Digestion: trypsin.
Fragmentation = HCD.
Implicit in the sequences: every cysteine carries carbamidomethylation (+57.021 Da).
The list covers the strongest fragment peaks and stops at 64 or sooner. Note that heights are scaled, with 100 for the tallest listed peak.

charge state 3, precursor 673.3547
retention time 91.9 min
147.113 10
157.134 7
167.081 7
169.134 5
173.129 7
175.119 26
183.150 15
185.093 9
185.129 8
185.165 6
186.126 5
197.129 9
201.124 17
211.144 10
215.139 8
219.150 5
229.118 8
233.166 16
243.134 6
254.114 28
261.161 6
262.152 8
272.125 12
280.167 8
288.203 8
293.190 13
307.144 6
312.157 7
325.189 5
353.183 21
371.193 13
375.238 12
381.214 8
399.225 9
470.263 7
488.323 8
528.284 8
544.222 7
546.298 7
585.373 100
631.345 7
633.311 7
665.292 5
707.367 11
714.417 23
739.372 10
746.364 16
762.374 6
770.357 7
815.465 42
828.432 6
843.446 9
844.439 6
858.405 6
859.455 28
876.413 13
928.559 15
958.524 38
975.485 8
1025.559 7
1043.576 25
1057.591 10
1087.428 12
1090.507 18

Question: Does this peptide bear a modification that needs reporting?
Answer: No, there is none to report.

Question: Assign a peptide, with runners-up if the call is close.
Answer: {"PSLTFSENVDLTEPIISR": "very high, 99%"}

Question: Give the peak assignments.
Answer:
175.12 → y1
262.15 → y2
375.24 → y3
488.32 → y4
585.37 → y5
293.19 → y5^2+
714.42 → y6
815.47 → y7
1043.58 → y9
185.09 → b2
399.23 → b4
546.30 → b5
762.37 → b7
876.41 → b8
975.49 → b9
1090.51 → b10
1025.56 → y9-18
167.08 → b2-18
280.17 → b3-18
381.21 → b4-18
528.28 → b5-18
858.41 → b8-18
173.13 → internal SL-28
183.15 → internal PI-28
197.13 → internal LT-18
201.12 → internal SL
211.14 → internal PI
215.14 → internal LT
229.12 → internal DL

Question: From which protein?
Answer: DNA replication licensing factor MCM2 (MCM2, P49736), residues 639 to 656.

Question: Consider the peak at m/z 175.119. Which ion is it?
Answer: m/z 175.119 is assigned as y1, that is, the last residue (R), charge 1+.

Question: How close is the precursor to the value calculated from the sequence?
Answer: Error in ppm: +2.7 (calculated m/z 673.3529).

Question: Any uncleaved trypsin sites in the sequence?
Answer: Zero.